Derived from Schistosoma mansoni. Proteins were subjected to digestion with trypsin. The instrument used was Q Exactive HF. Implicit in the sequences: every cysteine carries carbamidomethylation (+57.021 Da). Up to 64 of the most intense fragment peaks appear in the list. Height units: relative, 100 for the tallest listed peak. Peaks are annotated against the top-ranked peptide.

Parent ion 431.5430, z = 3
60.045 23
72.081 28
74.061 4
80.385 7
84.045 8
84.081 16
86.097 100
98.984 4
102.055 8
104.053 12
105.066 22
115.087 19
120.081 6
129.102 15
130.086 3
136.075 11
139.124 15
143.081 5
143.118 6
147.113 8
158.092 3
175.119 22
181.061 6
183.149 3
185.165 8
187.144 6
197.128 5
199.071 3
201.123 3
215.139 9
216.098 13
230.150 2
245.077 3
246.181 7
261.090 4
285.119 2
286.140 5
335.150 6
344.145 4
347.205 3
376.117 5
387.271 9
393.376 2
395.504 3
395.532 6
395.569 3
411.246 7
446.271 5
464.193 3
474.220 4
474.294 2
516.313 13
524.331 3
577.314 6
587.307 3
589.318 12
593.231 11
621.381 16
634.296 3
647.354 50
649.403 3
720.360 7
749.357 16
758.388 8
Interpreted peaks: 175.119 y1 +R, 335.150 y2 +C, 464.193 y3 +E, 593.231 y4 +E, 230.150 b2 +TK, 474.220 b4 +ED, 587.307 b5 +I, 158.092 y1-17, 74.061 a1, 84.045 imm E-18, 84.081 imm K-17, 86.097 imm L/I, 102.055 imm E
Likeliest peptide: TKEDILEECR
Reliability: 0.99
Mods: only the fixed ones
Precursor mass error: -0.5 ppm
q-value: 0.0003
Protein: Synembryn, putative (C4Q4S4)
Location: 28-37
Organism: Schistosoma mansoni
Measured neutral mass: 1291.607 Da
Stretches of unproven order: T1-K2, E3-D4